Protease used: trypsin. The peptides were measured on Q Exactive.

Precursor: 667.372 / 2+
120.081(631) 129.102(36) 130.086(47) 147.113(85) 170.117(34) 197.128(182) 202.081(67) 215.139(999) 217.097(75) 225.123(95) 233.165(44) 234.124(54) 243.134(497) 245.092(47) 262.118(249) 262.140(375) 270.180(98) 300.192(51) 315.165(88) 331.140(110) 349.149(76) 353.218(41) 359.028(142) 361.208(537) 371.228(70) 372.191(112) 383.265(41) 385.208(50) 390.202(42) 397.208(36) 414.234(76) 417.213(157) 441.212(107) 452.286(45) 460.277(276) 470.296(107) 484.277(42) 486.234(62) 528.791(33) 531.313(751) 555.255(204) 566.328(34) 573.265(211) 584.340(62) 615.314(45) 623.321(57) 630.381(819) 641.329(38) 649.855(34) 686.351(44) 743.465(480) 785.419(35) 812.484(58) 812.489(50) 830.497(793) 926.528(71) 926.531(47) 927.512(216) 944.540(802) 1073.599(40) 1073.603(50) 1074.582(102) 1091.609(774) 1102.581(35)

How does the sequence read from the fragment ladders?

The precursor's neutral mass is 1332.729 Da, given m/z 667.372 and charge 2+.

y series | from C-terminus | start H2O + H+ (19.018):
y1 147.113: +128.095 = K
y2 262.140: +115.027 = D
y3 361.208: +99.068 = V
y4 460.277: +99.069 = V
y5 531.313: +71.036 = A
y6 630.381: +99.068 = V
y7 743.465: +113.084 = L/I
y8 830.497: +87.032 = S
y9 944.540: +114.043 = N
y10 1091.609: +147.069 = F
Spacing between the final y ion and MH+: 242.13 = possibly E + L/I, or K + N (order not shown)

b ladder (N-terminus first), start = proton (1.007):
b2 243.134: +242.127 = possibly E + L/I, or K + N (order not shown)
b3 390.202: +147.068 = F

That gives <gap 242.127>FNSLVAVVDK; these steps do not settle the rest. L is written for L/I.

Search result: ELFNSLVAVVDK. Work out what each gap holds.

EL accounts for the 242.127 gap (calc. 242.127).
Total: 1332.729 Da calculated, 1332.729 Da from the precursor.

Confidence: 99%
Assigned peaks:
120.081  imm(F)
129.102  y1-H2O
130.086  y1-NH3
147.113  y1
202.081  int(NS)
215.139  a2
225.123  b2-H2O
234.124  int(FN-CO)
243.134  b2
262.118  int(FN)
262.140  y2
270.180  int(VAV)
300.192  int(SLV)
315.165  int(NSL)
331.140  int(FNS-H2O)
349.149  int(FNS)
361.208  y3
371.228  int(SLVA)
372.191  b3-H2O
383.265  int(LVAV)
385.208  int(AVVD)
390.202  b3
414.234  int(NSLV)
460.277  y4
486.234  b4-H2O
531.313  y5
573.265  b5-H2O
630.381  y6
686.351  b6-H2O
743.465  y7
785.419  b7-H2O
812.489  y8-H2O
830.497  y8
926.531  y9-H2O
927.512  y9-NH3
944.540  y9
1073.599  y10-H2O
1074.582  y10-NH3
1091.609  y10